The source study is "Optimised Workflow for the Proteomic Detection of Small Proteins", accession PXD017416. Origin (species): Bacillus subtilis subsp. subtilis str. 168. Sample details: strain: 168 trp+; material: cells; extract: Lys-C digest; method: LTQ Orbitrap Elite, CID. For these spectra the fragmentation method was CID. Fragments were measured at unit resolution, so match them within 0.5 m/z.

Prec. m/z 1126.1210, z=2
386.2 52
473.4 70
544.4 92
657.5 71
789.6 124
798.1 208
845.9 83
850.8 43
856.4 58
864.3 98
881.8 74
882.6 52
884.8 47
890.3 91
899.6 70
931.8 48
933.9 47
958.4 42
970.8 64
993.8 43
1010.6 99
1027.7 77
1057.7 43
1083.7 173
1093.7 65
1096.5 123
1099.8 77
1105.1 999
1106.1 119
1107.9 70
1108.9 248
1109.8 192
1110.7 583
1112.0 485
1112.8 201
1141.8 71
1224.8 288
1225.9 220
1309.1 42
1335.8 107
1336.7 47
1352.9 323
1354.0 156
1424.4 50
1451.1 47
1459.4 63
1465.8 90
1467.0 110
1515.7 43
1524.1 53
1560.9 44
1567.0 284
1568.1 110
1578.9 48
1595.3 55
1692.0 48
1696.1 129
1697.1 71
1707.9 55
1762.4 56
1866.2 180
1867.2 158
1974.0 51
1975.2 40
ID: (+43.01)-KVDGLETIQNPENILALVNK - likely; or K(+43.01)VDGLETIQNPENILALVNK - long shot
Source protein: Putative carboxypeptidase YodJ (yodJ, O34866)
Taxon: Bacillus subtilis
Measured neutral mass: 2250.227 Da
Fragment ions (first sequence):
473.4 y4
544.4 y5
884.8 y8
1110.7 y10
1224.8 y11
1352.9 y12
1465.8 y13
1567.0 y14
1696.1 y15
1866.2 y17
933.9 y17²⁺
386.2 b3
899.6 b8
1027.7 b9
1141.8 b10
798.1 b14²⁺
1707.9 b15
890.3 b16²⁺
1093.7 y10-NH3
1335.8 y12-NH3
1010.6 b9-NH3
1974.0 b18-NH3
1225.9 y11 iso1
1336.7 y12-NH3 iso1
1354.0 y12 iso1
1568.1 y14 iso1
1697.1 y15 iso1
1867.2 y17 iso1
1975.2 b18-NH3 iso1